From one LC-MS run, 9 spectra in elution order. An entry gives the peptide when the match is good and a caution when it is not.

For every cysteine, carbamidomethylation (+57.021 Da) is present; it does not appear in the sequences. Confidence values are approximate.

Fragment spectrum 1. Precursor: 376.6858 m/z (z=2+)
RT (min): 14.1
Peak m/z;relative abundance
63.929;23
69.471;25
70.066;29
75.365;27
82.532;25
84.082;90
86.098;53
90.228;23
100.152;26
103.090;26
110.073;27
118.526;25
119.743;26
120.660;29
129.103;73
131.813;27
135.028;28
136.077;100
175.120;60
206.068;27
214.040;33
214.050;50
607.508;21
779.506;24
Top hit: KSSGMDK - tentative, 60%
What each peak is: 129.103 [y1-H2O], 84.082 [immonium K-NH3]

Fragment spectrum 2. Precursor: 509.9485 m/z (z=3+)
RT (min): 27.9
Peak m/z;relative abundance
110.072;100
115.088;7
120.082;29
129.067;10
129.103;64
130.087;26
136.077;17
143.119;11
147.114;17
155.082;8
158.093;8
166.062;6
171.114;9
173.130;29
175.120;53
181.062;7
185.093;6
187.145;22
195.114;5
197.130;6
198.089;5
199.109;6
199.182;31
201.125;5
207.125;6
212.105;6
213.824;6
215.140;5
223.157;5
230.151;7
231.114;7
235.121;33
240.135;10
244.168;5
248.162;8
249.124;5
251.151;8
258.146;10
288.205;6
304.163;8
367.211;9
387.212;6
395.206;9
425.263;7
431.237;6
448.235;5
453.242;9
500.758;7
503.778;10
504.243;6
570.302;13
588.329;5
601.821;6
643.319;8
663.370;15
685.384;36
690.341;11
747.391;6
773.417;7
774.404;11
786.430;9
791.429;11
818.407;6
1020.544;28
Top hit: LGSLHPHTPYHIR - confident, 99%
What each peak is: 175.120 [y1], 288.205 [y2], 425.263 [y3], 588.329 [y4], 685.384 [y5], 786.430 [y6], 1020.544 [y8], 171.114 [b2], 258.146 [b3], 158.093 [y1-NH3], 453.242 [y7-H2O++], 570.302 [y9-H2O++], 240.135 [b3-H2O], 143.119 [a2], 230.151 [a3], 395.206 [int GSLH], 110.072 [immonium H], 136.077 [immonium Y]

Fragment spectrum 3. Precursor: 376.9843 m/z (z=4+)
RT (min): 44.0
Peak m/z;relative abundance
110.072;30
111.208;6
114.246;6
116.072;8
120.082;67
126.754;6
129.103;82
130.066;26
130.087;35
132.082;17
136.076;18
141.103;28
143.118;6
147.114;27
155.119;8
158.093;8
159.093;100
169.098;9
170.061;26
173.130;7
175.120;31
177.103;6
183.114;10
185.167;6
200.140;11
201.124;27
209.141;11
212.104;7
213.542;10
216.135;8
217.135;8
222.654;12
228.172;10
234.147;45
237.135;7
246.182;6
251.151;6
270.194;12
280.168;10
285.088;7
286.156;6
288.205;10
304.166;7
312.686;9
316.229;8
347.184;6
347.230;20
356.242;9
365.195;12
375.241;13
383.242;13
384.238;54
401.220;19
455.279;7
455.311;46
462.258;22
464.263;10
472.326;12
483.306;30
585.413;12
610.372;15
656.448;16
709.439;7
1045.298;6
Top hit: VKFPPNIVNIHVK - confident, 99%
What each peak is: 147.114 [y1], 246.182 [y2], 383.242 [y3], 610.372 [y5], 709.439 [y6], 228.172 [b2], 375.241 [b3], 129.103 [y1-H2O], 130.087 [y1-NH3], 110.072 [immonium H], 120.082 [immonium F]

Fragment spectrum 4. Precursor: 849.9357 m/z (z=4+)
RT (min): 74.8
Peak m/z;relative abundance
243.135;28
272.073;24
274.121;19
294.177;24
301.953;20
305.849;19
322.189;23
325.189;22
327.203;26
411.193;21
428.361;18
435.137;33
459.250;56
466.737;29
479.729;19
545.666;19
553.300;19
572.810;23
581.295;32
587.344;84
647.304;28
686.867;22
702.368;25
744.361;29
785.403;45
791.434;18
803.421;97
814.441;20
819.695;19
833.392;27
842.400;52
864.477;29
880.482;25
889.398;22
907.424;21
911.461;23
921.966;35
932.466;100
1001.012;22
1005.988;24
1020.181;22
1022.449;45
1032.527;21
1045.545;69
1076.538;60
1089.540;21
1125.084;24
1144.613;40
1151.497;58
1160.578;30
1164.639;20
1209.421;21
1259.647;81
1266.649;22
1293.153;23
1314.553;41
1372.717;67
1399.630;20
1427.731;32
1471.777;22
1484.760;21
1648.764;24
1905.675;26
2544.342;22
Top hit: IEPPDTGLYYDEYLKQVIDVLETDKHFR - fairly confident, 90%
What each peak is: 322.189 [y2], 459.250 [y3], 587.344 [y4], 294.177 [y4++], 702.368 [y5], 803.421 [y6], 932.466 [y7], 466.737 [y7++], 1045.545 [y8], 1144.613 [y9], 572.810 [y9++], 1259.647 [y10], 1372.717 [y11], 686.867 [y11++], 1471.777 [y12], 864.477 [y14++], 243.135 [b2], 785.403 [y6-H2O], 791.434 [y13-H2O++], 411.193 [int PPDT], 581.295 [int PPDTGL], 647.304 [int PDTGLY]

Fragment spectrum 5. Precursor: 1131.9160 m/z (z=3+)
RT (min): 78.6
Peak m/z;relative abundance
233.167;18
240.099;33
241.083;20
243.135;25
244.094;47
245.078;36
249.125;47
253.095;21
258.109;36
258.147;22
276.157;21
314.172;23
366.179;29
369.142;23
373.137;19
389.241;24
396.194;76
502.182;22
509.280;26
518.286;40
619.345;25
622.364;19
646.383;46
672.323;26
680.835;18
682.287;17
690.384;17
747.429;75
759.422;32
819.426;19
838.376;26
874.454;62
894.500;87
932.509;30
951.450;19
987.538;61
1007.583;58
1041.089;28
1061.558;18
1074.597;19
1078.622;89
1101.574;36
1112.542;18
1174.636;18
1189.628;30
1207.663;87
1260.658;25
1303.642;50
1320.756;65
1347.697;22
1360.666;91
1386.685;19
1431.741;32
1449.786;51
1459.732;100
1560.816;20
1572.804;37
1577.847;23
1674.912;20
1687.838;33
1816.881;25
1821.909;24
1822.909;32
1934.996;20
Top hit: TFFILHDINSDGVLDEQELEALFTKELEK - confident, 99%
What each peak is: 276.157 [y2], 389.241 [y3], 518.286 [y4], 646.383 [y5], 747.429 [y6], 894.500 [y7], 1007.583 [y8], 1078.622 [y9], 1207.663 [y10], 1320.756 [y11], 1449.786 [y12], 1577.847 [y13], 1821.909 [y15], 1934.996 [y16], 1260.658 [y22++], 1386.685 [y24++], 249.125 [b2], 396.194 [b3], 509.280 [b4], 622.364 [b5], 759.422 [b6], 874.454 [b7], 987.538 [b8], 1101.574 [b9], 1303.642 [b11], 1360.666 [b12], 680.835 [b12++], 1459.732 [b13], 1572.804 [b14], 1687.838 [b15], 1816.881 [b16], 258.147 [y2-H2O], 1560.816 [y13-NH3], 672.323 [b12-NH3++], 1431.741 [a13], 240.099 [int EQ-H2O], 243.135 [int EL], 245.078 [int DE], 253.095 [int HD], 258.109 [int EQ], 314.172 [int LEA], 366.179 [int LHD], 373.137 [int DEQ], 502.182 [int DEQE], 1822.909 [y15 13C]

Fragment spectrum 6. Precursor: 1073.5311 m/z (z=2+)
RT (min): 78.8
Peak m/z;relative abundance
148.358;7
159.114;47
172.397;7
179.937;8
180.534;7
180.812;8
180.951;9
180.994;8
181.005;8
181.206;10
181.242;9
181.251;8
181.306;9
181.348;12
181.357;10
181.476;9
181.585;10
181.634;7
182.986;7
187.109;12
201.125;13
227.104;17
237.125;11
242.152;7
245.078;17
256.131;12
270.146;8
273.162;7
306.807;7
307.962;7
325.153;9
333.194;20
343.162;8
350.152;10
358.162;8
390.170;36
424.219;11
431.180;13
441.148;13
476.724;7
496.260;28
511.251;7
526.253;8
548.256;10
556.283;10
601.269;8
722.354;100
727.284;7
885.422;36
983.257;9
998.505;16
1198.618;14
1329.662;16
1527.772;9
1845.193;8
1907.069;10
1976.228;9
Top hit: SVSSVDELMTVLYPEYWK - fairly confident, 90%
What each peak is: 333.194 [y2], 496.260 [y3], 722.354 [y5], 885.422 [y6], 998.505 [y7], 1198.618 [y9], 1329.662 [y10], 187.109 [b2], 256.131 [b3-H2O], 343.162 [b4-H2O], 159.114 [a2], 201.125 [int TV], 227.104 [int PE], 245.078 [int DE], 350.152 [int YW], 358.162 [int DEL], 390.170 [int YPE], 431.180 [int SVDE]

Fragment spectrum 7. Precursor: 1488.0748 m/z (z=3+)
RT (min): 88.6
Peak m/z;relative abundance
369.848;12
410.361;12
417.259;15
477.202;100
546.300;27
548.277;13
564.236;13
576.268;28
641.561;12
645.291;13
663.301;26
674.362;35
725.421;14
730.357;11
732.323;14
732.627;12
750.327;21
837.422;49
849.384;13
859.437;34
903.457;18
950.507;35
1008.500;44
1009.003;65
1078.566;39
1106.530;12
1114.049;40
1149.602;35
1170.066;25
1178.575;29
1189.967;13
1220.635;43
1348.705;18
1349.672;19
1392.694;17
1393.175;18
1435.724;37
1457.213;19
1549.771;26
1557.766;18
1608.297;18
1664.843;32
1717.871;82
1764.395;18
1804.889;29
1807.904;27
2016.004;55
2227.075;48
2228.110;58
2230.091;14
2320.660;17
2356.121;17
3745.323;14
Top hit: WSPTYDVSSILTSIQSLLDEPNPNSPANSQAAQLYQENKR - fairly confident, 90%
What each peak is: 417.259 [y3], 546.300 [y4], 674.362 [y5], 837.422 [y6], 950.507 [y7], 1078.566 [y8], 1149.602 [y9], 1220.635 [y10], 1348.705 [y11], 1435.724 [y12], 1549.771 [y13], 1717.871 [y15], 859.437 [y15++], 1804.889 [y16], 2016.004 [y18], 1008.500 [y18++], 2227.075 [y20], 1114.049 [y20++], 2356.121 [y21], 1178.575 [y21++], 1392.694 [y25++], 849.384 [b7], 1170.066 [y21-NH3++], 477.202 [int PTYD], 576.268 [int PTYDV], 663.301 [int PTYDVS], 1009.003 [y18++ 13C]

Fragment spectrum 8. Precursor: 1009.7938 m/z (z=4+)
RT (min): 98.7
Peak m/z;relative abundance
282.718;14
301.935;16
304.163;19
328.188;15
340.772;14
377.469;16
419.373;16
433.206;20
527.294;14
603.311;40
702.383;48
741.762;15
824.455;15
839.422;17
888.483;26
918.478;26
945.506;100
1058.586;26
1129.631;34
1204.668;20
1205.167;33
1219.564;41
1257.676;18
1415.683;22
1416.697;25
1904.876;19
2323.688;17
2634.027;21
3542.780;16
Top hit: LYHLYEVGEDPVLSQPVTVNLEAVLQALGSVVAVEER - fairly confident, 90%
What each peak is: 304.163 [y2], 433.206 [y3], 603.311 [y5], 702.383 [y6], 888.483 [y8], 945.506 [y9], 1058.586 [y10], 1129.631 [y11], 1257.676 [y12], 527.294 [b4], 918.478 [b7], 1219.564 [b10], 1415.683 [b12], 1416.697 [b12 13C]

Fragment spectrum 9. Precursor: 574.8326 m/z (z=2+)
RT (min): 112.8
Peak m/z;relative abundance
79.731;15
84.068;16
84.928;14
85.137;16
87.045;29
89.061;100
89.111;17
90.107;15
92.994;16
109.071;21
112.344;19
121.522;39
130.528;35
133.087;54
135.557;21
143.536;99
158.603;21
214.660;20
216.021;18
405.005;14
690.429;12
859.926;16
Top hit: CIGKFVLSPK - tentative, 60%
What each peak is: 690.429 [y6]

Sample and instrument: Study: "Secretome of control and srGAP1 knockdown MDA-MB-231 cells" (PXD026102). This one is from Homo sapiens. Conditions of this sample: strain: MDA-MB-231; material: conditioned medium (secretome); health: breast cancer; time: 48 h conditioning. Peptides were generated by digestion with trypsin. Instrument for these spectra: Q Exactive HF.